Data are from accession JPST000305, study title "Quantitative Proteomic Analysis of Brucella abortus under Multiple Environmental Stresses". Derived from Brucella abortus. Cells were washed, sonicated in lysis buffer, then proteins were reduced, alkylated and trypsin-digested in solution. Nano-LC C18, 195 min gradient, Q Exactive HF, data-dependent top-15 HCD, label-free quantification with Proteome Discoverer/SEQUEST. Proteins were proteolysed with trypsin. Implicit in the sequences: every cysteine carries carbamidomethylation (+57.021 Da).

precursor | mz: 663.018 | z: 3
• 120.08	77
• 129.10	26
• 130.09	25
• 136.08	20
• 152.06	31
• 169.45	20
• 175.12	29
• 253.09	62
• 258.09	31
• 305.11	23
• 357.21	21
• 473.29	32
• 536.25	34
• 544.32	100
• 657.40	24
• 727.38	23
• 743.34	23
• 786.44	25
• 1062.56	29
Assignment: DKIIPCPTFEELAANIR - 99%
Molecular formula: C88H143N23O27S | Monoisotopic mass: 1986.0244 Da | Matched intensity: 56% | Order not shown by the fragments: D1-I3, I4-C6, P7-T8, F9-E11, A14-I16
Assigned peaks:
m/z 120.08: immonium F
m/z 175.12: y1
m/z 258.09: PC internal
m/z 357.21: b3
m/z 473.29: y4
m/z 544.32: y5
m/z 657.40: y6
m/z 727.38: b6
m/z 1062.56: y9